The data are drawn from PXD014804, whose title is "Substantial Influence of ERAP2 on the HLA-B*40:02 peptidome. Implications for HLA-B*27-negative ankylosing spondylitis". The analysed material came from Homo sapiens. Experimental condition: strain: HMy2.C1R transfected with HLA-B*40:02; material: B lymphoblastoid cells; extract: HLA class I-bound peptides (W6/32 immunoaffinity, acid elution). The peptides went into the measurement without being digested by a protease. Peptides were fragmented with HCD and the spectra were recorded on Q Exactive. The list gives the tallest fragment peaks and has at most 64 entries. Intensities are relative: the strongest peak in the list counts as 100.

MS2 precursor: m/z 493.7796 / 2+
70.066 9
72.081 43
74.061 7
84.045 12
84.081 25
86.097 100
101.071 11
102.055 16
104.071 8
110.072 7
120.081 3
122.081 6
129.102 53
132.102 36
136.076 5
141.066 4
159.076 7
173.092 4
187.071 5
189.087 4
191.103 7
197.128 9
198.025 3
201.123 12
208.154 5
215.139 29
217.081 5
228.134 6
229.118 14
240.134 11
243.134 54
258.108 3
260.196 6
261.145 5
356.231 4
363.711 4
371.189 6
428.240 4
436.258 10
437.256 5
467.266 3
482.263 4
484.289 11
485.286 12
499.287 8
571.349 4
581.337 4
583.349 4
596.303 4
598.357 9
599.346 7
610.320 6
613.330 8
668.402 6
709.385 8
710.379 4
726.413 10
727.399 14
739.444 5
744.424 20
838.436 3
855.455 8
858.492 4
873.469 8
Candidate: LEKQVQEL
ID confidence: very high, 98%
PTMs: none | Calculated monoisotopic mass: 985.5444 Da | Explained intensity: 62% | Protein match: Golgin subfamily B member 1 (GOLGB1, Q14789) | Residues: 3093-3100 | Taxon: Homo sapiens | Precursor neutral mass: 985.545 Da
Matched peaks:
ion	m/z
immonium V	72.081
immonium E-18	84.045
immonium K-17	84.081
immonium L/I	86.097
immonium Q	101.071
immonium E	102.055
y_1	132.102
a_2	215.139
int. QV	228.134
b_2	243.134
int. QE	258.108
y_2	261.145
int. KQV	356.231
b_6^2	363.711
y_3-18	371.189
b_4-17	482.263
int. KQVQ	484.289
b_4	499.287
b_5	598.357
b_6-17	709.385
b_6	726.413
y_6-17	727.399
y_6	744.424
b_7-17	838.436
b_7	855.455
y_7	873.469